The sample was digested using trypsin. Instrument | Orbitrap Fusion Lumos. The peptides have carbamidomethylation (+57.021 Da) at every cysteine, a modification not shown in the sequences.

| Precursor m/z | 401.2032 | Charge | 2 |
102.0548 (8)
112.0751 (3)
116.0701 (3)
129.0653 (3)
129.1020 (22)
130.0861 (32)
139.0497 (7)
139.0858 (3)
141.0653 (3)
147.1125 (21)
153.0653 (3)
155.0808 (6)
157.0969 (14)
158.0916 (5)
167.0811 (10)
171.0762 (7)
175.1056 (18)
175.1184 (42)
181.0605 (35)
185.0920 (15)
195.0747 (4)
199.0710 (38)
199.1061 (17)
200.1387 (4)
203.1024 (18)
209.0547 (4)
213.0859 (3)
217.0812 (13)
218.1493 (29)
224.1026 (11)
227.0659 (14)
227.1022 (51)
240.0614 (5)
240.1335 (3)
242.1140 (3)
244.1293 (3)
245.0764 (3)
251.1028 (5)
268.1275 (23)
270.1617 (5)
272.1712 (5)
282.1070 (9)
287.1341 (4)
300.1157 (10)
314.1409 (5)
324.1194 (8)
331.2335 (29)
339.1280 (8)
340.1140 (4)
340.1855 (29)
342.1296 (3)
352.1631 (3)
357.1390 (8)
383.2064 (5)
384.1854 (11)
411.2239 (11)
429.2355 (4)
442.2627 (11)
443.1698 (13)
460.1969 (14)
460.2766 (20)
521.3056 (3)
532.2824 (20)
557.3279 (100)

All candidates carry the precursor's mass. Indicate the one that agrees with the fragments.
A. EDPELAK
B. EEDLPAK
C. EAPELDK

Candidate A. Matched b and y ions per candidate: 7 for A, 2 for B and 1 for C.

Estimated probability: 0.99
Peaks accounted for: 102.0548 a1, 129.1020 y1-H2O, 130.0861 y1-NH3, 147.1125 y1, 200.1387 y2-H2O, 217.0812 a2, 218.1493 y2, 227.0659 b2-H2O, 245.0764 b2, 270.1617 y5-H2O^2, 324.1194 b3-H2O, 331.2335 y3, 340.1855 int. PEL, 342.1296 b3, 411.2239 int. PELA, 442.2627 y4-H2O, 460.2766 y4, 557.3279 y5